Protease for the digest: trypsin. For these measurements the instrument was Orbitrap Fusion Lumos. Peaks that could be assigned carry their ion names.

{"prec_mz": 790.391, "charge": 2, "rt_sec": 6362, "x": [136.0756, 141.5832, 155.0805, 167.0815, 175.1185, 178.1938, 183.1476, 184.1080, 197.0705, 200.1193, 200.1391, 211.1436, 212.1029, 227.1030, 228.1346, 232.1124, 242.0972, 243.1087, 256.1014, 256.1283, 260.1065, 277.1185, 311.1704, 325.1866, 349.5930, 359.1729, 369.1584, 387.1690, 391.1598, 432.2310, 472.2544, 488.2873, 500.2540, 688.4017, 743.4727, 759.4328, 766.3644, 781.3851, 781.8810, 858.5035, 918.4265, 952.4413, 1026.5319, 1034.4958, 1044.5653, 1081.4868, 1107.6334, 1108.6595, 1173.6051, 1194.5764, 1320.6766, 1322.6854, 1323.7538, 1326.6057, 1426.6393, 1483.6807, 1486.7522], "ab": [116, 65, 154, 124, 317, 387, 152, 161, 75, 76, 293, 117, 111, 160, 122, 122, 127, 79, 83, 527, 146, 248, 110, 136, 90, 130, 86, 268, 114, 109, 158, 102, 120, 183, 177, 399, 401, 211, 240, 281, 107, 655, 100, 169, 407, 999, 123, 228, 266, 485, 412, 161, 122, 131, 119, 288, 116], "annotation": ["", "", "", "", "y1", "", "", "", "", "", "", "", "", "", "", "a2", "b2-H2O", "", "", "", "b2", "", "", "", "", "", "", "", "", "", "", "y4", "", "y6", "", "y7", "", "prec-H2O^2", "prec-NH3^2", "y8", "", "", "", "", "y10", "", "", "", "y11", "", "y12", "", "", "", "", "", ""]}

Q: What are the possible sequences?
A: QMFEGEVASLEALR
Conf.: 0.99

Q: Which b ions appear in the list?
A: b2.

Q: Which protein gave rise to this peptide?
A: Fructosamine-3-kinase (FN3K, Q9H479), residues 50 to 63.

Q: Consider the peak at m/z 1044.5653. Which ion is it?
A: For m/z 1044.5653, the assignment is y10: the last 10 residues (GEVASLEALR), charge 1+.

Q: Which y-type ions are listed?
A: y1, y4, y6, y7, y8, y10, y11 and y12.